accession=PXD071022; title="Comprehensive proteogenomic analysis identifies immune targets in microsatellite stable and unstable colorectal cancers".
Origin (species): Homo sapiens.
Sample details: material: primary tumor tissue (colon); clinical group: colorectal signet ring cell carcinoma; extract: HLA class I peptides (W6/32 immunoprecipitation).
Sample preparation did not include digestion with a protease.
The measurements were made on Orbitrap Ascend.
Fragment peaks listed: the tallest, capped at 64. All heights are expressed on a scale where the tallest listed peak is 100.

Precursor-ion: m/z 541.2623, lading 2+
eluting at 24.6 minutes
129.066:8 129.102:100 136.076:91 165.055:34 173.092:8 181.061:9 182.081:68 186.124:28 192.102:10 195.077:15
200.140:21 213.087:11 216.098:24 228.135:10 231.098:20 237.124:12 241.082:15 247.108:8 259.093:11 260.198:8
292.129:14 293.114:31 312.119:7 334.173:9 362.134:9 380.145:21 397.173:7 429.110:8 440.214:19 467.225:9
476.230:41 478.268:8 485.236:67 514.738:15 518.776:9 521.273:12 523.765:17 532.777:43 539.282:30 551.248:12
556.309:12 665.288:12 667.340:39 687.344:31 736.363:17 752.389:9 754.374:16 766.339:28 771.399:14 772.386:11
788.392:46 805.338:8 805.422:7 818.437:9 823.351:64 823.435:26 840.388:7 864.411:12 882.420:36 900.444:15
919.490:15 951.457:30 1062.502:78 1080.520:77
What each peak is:
136.076	immonium Y
182.081	y1
231.098	a2
241.082	b2-H2O
259.093	b2
292.129	y2-H2O
293.114	y2-NH3
312.119	b3-H2O
334.173	b6-H2O++
380.145	y3-NH3
397.173	y3
440.214	b4-H2O
539.282	b5-H2O
667.340	b6-H2O
752.389	y6
754.374	b7-H2O
772.386	b7
805.422	y7-H2O
823.435	y7
900.444	b8
Proposed peptides: {"EEAKVQSQY": "very strong"}
Modifications: none
Elemental formula: C46H72N12O18
Matched intensity: 31%
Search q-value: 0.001
From protein: Angiomotin (AMOT, Q4VCS5)
Protein's organism: Homo sapiens
Measured neutral mass: 1080.510 Da
Apparently also in the isolation window: YTDRETGKL [z=2] - y2 260.198, b5 665.288, b6 766.339, y7 818.437, y8 919.490, b8 951.457